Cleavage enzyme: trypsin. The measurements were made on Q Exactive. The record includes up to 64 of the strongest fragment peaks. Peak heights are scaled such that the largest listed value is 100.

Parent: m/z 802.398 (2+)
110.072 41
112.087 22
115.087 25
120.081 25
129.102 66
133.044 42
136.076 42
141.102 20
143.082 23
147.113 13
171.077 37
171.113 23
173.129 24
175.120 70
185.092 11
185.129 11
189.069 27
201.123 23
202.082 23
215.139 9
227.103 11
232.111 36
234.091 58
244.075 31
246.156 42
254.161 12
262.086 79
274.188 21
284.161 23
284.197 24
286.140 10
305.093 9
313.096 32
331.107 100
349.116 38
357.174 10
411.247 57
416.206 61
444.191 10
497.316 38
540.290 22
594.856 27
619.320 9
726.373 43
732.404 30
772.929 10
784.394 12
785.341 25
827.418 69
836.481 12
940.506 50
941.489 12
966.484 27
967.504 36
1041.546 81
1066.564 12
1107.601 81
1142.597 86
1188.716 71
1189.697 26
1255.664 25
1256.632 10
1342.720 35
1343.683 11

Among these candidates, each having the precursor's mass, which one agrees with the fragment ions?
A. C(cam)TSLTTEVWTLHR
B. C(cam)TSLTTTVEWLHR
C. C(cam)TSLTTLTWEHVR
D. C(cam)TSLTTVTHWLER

C = C(cam)TSLTTLTWEHVR. Matched b and y fragment ions: 8 for A, 8 for B, 13 for C and 8 for D.

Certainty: high, 99%
Fragment ions: 175.120 [y1], 274.188 [y2], 411.247 [y3], 540.290 [y4], 726.373 [y5], 827.418 [y6], 940.506 [y7], 1041.546 [y8], 1142.597 [y9], 1255.664 [y10], 1342.720 [y11], 262.086 [b2], 349.116 [b3], 244.075 [b2-H2O], 331.107 [b3-H2O], 444.191 [b4-H2O], 133.044 [a1], 234.091 [a2], 173.129 [int(SL-CO)], 201.123 [int(SL)], 215.139 [int(LT)], 110.072 [Imm-H], 112.087 [Imm-R-NH3]